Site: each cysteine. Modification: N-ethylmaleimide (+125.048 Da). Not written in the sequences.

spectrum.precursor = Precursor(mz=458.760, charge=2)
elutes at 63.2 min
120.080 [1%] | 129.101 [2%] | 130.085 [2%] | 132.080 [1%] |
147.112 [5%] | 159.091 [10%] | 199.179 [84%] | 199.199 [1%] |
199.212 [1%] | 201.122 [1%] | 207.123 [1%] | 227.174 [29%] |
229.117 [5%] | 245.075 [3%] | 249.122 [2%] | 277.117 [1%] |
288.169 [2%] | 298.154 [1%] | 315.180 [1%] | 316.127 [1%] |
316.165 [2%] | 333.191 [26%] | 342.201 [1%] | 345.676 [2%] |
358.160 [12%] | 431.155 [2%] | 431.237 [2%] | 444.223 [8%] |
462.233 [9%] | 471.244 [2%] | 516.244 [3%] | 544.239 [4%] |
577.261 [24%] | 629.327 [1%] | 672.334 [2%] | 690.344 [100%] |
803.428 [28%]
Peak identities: 147.112 y1, 333.191 y2, 462.233 y3, 577.261 y4, 690.344 y5, 345.676 y5²⁺, 803.428 y6, 227.174 b2, 129.101 y1-H2O, 130.085 y1-NH3, 315.180 y2-H2O, 316.165 y2-NH3, 444.223 y3-H2O, 672.334 y5-H2O, 199.179 a2, 201.122 internal-ID-CO, 229.117 internal-ID, 245.075 internal-DE, 316.127 internal-EW, 342.201 internal-LID, 358.160 internal-IDE, 431.155 internal-DEW, 471.244 internal-LIDE, 544.239 internal-IDEW, 159.091 imm(W)
Best match: LLIDEWK - 99%
Modifications: none
Chemical formula: C44H69N9O12
Monoisotopic mass: 915.5066 Da
Bond coverage: 6 of 6
Stretches of unproven order: none

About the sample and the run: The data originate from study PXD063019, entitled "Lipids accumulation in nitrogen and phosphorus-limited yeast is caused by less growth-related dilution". Species listed for the study: Yarrowia lipolytica and Rhodotorula toruloides. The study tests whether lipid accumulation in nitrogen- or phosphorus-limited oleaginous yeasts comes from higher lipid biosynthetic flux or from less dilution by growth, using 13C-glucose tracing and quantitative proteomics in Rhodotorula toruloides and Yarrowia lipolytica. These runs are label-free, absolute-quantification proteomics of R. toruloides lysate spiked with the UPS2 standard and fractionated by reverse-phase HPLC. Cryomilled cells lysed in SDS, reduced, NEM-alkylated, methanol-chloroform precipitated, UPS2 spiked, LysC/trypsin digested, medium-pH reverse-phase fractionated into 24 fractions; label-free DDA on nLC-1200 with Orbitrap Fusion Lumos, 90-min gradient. Sample details: strain: IFO0880; material: cells; method: label-free data-dependent acquisition, Orbitrap Fusion Lumos. Enzyme: trypsin. Spectra were acquired by HCD fragmentation.